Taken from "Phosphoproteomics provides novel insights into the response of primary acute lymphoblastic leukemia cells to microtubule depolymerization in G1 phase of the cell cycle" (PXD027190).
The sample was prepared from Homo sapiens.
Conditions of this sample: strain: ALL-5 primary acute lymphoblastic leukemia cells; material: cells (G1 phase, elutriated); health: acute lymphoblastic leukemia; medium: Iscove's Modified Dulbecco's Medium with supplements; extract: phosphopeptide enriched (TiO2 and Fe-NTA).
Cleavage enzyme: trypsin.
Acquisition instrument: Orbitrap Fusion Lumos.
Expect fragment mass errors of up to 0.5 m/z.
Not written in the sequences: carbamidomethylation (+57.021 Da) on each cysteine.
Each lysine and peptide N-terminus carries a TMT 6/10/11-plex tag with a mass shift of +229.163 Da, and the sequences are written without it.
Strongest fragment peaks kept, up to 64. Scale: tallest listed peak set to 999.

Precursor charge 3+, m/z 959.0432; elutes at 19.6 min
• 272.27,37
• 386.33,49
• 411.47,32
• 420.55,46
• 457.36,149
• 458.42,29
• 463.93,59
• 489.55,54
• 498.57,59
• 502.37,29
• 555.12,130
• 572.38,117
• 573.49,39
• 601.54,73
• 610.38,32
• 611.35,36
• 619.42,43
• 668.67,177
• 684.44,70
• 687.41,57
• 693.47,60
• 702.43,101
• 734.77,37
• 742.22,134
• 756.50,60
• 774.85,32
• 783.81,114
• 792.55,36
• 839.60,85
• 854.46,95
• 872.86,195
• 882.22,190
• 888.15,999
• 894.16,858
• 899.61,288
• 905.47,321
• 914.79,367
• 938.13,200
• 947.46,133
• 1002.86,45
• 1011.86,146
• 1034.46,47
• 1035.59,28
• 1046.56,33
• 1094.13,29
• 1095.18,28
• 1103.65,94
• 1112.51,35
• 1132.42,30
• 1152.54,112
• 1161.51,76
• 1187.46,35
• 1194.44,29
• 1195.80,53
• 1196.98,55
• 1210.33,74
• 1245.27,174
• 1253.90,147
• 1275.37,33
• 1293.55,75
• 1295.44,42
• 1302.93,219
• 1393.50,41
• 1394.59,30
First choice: GSQVTHSS(+79.97)LEM(+15.99)TCYDS(+79.97)DDANPR
Confidence: fair, 65%
Lower-ranked matches: GSQVTHS(+79.97)SLEM(+15.99)TCYDS(+79.97)DDANPR (speculative, 30%)
Protein match: Neuron navigator 1 (NAV1, Q8NEY1)
Protein positions: 281-302
Organism: Homo sapiens
Measured neutral mass: 2874.108 Da
Ions assigned, taking the likeliest candidate: {"y2+": 272.27, "y3+": 386.33, "b6++": 420.55, "y4+": 457.36, "y4+ isotope": 458.42, "b7++": 463.93, "b8-H3PO4++": 498.57, "b3+": 502.37, "b9-H3PO4++": 555.12, "y5+": 572.38, "y5+ isotope": 573.49, "b4+": 601.54, "b10-H3PO4++": 619.42, "b10++": 668.67, "b5-H2O+": 684.44, "y6+": 687.41, "b5+": 702.43, "b11++": 742.22, "y7-H3PO4+": 756.50, "b12-H2O++ or b12-NH3++": 783.81, "b12++": 792.55, "b6+": 839.60, "y7+": 854.46, "b13++": 872.86, "b15++": 1011.86, "y9-H3PO4+": 1034.46, "y9-H3PO4+ isotope": 1035.59, "b17-H3PO4++": 1103.65, "y9+": 1132.42, "b17++": 1152.54, "y19++": 1187.46, "y10-H3PO4+": 1194.44, "b20-H3PO4++": 1253.90, "b20++": 1302.93, "y11+": 1393.50, "y11+ isotope": 1394.59}